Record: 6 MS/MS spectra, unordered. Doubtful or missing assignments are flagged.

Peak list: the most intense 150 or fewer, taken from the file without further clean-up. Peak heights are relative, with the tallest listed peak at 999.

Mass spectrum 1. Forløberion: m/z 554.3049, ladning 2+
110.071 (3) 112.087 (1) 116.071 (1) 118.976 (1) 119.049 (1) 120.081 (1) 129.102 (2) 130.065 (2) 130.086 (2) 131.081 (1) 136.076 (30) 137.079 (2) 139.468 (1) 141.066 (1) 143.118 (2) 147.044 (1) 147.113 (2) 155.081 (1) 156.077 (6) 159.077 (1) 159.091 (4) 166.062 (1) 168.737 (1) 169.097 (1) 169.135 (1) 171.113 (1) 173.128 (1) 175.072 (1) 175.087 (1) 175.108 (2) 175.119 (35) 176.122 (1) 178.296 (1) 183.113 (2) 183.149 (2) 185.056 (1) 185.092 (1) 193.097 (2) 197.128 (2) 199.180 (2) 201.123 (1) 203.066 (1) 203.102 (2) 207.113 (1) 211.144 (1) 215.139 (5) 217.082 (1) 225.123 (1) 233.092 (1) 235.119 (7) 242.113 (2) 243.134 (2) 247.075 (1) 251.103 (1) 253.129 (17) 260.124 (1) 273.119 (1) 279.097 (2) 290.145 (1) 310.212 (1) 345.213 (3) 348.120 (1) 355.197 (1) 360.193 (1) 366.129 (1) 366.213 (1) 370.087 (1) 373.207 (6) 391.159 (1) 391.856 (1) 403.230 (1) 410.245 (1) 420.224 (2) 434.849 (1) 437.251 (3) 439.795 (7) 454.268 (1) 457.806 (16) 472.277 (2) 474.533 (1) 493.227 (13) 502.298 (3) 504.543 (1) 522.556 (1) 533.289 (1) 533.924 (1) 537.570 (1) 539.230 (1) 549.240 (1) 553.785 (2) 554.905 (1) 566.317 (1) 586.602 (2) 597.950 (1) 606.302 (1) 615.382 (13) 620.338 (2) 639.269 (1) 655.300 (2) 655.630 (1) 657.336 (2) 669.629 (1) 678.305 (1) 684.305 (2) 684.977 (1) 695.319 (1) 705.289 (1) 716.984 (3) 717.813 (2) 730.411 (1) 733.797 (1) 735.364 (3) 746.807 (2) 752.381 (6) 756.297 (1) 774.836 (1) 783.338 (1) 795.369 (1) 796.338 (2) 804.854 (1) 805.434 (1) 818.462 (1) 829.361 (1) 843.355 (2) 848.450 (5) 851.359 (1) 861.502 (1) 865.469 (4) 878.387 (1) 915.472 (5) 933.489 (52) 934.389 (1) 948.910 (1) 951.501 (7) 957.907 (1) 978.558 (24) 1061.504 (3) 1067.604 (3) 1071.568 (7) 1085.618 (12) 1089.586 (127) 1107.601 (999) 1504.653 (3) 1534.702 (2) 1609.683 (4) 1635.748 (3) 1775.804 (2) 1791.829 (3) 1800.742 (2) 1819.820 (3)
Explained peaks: 175.119 -> y1 +R | 290.145 -> y2 +D | 403.230 -> y3 +L | 502.298 -> y4 +V | 615.382 -> y5 +L | 865.469 -> y7 +ID(+21.98) | 978.558 -> y8 +I | 243.134 -> b2 +EI | 493.227 -> b4 +ID(+21.98) | 818.462 -> b7 +LVL | 933.489 -> b8 +D | 273.119 -> y2-NH3 | 735.364 -> y6-NH3 | 848.450 -> y7-NH3 | 225.123 -> b2-H2O | 915.472 -> b8-H2O | 215.139 -> a2 | 1107.601 -> precursor | 112.087 -> immonium R-NH3 | 176.122 -> y1 M+1
Peptide: EIIDLVLDR + a sodium ion in place of a proton (+21.982 Da) (site open)
Match confidence: 40%
Lower-ranked matches: something else - 60%

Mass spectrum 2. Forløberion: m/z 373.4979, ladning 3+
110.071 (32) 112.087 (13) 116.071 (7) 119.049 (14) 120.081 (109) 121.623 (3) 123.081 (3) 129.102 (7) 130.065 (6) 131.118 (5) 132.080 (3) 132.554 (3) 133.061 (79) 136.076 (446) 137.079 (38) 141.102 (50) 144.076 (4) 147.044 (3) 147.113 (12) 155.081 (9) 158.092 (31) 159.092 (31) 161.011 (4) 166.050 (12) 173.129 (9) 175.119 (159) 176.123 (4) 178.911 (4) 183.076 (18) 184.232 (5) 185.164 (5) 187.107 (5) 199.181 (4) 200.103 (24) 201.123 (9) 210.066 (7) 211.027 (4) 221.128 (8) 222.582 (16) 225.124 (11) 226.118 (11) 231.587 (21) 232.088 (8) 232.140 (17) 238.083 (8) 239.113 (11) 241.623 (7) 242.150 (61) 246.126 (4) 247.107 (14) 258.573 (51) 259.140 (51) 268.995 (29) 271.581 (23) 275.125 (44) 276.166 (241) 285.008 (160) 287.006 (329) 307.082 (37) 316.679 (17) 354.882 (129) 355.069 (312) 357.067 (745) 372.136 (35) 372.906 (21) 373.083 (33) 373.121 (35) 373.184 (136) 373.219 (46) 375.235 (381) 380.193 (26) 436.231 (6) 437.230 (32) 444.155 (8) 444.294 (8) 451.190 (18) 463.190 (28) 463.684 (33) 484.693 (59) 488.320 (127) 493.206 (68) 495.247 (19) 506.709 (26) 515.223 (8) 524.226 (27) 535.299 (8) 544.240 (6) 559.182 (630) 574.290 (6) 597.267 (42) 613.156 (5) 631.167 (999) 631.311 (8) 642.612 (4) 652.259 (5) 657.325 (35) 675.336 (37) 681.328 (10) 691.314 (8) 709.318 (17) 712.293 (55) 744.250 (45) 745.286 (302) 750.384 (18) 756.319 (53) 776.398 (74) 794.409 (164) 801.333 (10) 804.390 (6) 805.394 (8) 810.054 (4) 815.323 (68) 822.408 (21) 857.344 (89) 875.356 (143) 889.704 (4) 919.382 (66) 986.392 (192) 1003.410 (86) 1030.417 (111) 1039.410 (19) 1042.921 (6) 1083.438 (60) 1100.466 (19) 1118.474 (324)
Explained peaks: 175.119 -> y1 +R | 276.166 -> y2 +T | 375.235 -> y3 +V | 488.320 -> y4 +I | 756.319 -> y6 +D(+37.95)D | 919.382 -> y7 +Y | 524.226 -> y8^2 +Q | 200.103 -> b2 +AQ | 631.167 -> b5 +YD(+37.95)D | 744.250 -> b6 +I | 158.092 -> y1-NH3 | 259.140 -> y2-NH3 | 451.190 -> y7-H2O^2 | 1030.417 -> y8-NH3 | 515.223 -> y8-H2O^2 | 183.076 -> b2-NH3 | 613.156 -> b5-H2O | 1118.474 -> precursor | 112.087 -> immonium R-NH3 | 136.076 -> immonium Y | 137.079 -> immonium Y M+1 | 176.123 -> y1 M+1
Peptide: AQYDDIVTR + a calcium ion in place of two protons (+37.947 Da) (site open)
Match confidence: 90%

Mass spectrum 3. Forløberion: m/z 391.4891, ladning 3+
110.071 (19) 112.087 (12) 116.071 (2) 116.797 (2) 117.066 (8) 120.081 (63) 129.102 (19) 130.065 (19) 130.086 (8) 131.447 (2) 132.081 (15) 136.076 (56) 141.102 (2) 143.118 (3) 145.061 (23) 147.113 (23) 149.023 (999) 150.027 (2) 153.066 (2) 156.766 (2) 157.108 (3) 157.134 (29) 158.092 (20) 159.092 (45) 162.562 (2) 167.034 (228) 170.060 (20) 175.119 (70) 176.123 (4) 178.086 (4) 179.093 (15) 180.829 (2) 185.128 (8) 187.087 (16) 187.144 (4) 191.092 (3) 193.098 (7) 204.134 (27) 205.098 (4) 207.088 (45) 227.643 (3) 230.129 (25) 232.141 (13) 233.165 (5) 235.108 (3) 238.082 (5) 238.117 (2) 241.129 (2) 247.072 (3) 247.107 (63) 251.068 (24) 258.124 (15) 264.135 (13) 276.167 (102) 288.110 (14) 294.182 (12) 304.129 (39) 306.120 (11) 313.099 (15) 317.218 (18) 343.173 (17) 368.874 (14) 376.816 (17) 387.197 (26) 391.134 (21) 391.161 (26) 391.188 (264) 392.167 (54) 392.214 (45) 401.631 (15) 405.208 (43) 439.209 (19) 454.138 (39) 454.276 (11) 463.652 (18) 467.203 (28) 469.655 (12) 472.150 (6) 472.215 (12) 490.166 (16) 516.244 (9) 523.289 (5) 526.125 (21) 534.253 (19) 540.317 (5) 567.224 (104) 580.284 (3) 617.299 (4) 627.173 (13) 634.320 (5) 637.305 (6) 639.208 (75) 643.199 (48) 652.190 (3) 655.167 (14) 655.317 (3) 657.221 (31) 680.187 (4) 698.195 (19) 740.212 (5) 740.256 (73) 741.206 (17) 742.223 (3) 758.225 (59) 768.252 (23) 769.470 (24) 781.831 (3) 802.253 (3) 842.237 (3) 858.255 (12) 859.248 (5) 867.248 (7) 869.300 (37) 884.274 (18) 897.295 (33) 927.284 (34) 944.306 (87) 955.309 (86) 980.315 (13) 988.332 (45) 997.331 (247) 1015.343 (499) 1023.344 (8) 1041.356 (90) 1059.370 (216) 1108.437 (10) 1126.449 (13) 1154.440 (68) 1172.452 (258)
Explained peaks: 175.119 -> y1 +R | 276.167 -> y2 +T | 405.208 -> y3 +E | 534.253 -> y4 +E | 802.253 -> y6 +D(+37.95)D | 401.631 -> y6^2 | 988.332 -> y7 +W | 1059.370 -> y8 +A | 185.128 -> b2 +IA | 639.208 -> b5 +WD(+37.95)D | 768.252 -> b6 +E | 897.295 -> b7 +E | 157.108 -> y1-H2O | 158.092 -> y1-NH3 | 387.197 -> y3-H2O | 516.244 -> y4-H2O | 1041.356 -> y8-H2O | 157.134 -> a2 | 740.256 -> a6 | 869.300 -> a7 | 1172.452 -> precursor | 112.087 -> immonium R-NH3 | 159.092 -> immonium W | 176.123 -> y1 M+1
Peptide: IAWDDEETR + a calcium ion in place of two protons (+37.947 Da) (site open)
Match confidence: 90%

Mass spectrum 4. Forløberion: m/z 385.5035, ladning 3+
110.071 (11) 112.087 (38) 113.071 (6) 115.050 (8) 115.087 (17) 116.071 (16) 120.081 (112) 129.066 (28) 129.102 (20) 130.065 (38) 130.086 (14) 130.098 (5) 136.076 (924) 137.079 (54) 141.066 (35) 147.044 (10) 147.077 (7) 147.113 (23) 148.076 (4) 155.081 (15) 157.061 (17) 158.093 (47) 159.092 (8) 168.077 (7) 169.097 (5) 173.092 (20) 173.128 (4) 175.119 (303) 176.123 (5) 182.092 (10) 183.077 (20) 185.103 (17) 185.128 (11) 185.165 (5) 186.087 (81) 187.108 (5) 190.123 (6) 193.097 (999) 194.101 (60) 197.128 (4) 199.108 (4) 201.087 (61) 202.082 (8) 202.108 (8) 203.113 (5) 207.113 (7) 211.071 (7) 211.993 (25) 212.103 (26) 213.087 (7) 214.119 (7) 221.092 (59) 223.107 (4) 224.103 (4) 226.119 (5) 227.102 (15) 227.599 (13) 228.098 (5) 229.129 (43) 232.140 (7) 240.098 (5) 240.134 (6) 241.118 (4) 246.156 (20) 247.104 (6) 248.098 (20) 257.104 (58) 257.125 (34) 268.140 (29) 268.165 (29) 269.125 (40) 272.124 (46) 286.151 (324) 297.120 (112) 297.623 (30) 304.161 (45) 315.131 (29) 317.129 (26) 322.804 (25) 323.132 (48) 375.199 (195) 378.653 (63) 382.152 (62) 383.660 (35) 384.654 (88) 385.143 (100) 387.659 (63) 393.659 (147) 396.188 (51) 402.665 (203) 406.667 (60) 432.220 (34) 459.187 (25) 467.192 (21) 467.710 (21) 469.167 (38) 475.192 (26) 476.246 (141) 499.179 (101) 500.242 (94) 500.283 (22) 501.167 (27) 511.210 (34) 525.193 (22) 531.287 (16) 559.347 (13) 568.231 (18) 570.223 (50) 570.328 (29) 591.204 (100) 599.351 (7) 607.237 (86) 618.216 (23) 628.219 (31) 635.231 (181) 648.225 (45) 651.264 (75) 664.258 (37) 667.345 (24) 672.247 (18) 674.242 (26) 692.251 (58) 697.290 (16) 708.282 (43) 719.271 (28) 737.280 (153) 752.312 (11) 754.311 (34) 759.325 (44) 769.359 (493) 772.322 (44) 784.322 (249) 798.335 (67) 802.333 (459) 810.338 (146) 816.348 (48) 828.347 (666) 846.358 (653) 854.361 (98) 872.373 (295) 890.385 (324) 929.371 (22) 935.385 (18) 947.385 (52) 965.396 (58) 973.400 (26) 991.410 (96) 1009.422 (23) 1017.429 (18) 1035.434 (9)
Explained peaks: nothing assigned
Peptide: unknown

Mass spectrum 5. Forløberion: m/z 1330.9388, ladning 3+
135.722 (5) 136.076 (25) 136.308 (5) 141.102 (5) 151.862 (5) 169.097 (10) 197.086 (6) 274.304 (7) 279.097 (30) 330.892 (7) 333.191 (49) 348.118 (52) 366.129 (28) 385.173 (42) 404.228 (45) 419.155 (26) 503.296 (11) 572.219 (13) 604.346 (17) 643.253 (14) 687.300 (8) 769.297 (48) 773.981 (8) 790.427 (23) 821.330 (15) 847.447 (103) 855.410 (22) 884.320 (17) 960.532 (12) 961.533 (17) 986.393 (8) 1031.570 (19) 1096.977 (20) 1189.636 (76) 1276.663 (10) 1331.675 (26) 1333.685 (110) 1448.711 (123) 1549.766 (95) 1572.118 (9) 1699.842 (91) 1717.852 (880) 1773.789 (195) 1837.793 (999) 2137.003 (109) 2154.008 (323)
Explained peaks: 2154.008 -> y17 | 1837.793 -> b15 | 279.097 -> y2-NH3 | 136.076 -> immonium Y
Peptide: VYYSYSTKTSTYEYTDIPFHNQYFHISMLDYN
Match confidence: 35%
Lower-ranked matches: something else - 65%

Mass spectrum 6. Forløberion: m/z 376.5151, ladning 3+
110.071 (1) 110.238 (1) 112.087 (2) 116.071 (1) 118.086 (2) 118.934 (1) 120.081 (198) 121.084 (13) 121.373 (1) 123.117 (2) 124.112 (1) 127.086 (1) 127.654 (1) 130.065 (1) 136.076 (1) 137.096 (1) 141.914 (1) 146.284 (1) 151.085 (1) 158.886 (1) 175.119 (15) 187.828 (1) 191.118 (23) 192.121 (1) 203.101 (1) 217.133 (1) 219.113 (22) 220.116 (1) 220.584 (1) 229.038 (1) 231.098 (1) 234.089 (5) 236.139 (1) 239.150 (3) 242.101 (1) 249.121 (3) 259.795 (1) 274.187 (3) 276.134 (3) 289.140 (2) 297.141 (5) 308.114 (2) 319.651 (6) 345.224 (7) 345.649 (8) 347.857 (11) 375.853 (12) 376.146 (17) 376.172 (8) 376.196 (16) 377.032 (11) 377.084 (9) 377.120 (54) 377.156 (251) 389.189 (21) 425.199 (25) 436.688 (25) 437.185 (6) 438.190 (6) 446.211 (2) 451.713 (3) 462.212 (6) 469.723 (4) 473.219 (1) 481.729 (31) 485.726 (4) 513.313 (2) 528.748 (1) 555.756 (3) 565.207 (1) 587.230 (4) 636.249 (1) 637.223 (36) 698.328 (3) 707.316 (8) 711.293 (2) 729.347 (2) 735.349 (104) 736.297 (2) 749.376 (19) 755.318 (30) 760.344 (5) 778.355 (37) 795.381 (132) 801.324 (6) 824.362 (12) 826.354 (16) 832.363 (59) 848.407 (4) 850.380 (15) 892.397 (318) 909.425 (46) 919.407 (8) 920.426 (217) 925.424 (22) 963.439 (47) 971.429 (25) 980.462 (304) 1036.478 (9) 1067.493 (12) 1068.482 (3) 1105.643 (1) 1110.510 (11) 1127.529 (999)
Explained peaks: 175.119 -> y1 +R | 289.140 -> y4^2 +LC(+57.02)E | 909.425 -> y8 | 528.748 -> y9^2 +F | 219.113 -> b2 +AF | 824.362 -> b8 | 892.397 -> y8-NH3 | 446.211 -> y8-H2O^2 | 191.118 -> a2 | 1127.529 -> precursor | 276.134 -> AFG internal | 112.087 -> immonium R-NH3 | 120.081 -> immonium F | 121.084 -> immonium F M+1 | 192.121 -> a2 M+1 | 220.116 -> b2 M+1
Peptide: AFAFGGLC(+57.02)ER
Match confidence: 30%
Lower-ranked matches: something else - 70%

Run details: The sample is from Homo sapiens. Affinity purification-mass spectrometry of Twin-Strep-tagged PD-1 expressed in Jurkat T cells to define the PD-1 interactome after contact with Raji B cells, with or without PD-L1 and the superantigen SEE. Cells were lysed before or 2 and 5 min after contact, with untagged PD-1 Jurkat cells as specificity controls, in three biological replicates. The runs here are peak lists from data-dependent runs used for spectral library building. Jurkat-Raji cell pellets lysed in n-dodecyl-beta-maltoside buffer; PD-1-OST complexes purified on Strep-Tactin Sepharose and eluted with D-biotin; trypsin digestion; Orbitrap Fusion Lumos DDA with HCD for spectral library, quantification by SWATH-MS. The digest was prepared with trypsin. The instrument used was Orbitrap Fusion Lumos. Fragments with a clear isotope pattern were recalculated as singly charged ions.